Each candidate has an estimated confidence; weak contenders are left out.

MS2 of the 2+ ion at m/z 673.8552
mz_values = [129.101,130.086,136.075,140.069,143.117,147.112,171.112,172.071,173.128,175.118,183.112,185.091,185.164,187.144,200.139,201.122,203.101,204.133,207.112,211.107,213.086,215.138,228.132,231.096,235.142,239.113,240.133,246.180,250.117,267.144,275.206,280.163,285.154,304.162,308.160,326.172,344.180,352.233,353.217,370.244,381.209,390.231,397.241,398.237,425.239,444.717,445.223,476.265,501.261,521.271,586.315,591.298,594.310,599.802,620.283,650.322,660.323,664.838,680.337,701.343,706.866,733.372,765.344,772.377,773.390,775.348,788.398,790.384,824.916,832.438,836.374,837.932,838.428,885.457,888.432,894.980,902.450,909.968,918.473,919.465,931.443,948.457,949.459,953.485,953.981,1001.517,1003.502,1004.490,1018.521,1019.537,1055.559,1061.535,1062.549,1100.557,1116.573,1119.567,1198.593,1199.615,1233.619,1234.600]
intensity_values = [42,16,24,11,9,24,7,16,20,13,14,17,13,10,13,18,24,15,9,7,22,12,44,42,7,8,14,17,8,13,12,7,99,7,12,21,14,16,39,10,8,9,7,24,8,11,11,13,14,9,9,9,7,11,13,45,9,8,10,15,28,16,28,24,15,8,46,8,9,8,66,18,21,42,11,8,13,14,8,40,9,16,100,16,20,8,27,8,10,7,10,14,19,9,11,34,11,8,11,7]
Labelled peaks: 147.112 is y1 +K, 204.133 is y2 +G, 521.271 is y5 +M[Oxidation]GL, 650.322 is y6 +E, 765.344 is y7 +D, 836.374 is y8 +A, 949.459 is y9 +L, 1062.549 is y10 +I, 1119.567 is y11 +G, 1233.619 is y12 +N, 228.132 is b2 +IN, 285.154 is b3 +G, 398.237 is b4 +I, 129.101 is y1-H2O, 130.086 is y1-NH3, 586.315 is y6-CH4SO, 701.343 is y7-CH4SO, 772.377 is y8-CH4SO, 885.457 is y9-CH4SO, 931.443 is y9-H2O, 211.107 is b2-NH3, 267.144 is b3-H2O, 381.209 is b4-NH3, 200.139 is a2, 370.244 is a4, 664.838 is prec-H2O 2+
Ranked matches:
  INGILADEM[Oxidation]GLGK: 0.50
  LNGILADEM[Oxidation]GLGK: 0.50
I/L variants: identical fragment masses.
Precursor neutral mass: 1345.696 Da

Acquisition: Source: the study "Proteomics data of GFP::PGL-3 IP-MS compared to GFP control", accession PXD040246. Sample source (organism): Caenorhabditis elegans. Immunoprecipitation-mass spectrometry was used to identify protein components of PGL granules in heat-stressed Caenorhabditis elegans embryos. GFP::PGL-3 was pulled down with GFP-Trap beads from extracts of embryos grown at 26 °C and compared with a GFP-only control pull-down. Sample conditions: material: embryos; treatment: heat stress (26 °C); extract: GFP-Trap immunoprecipitation. The enzyme used for digestion was trypsin. How were the spectra acquired? On Orbitrap Exploris 480, using HCD.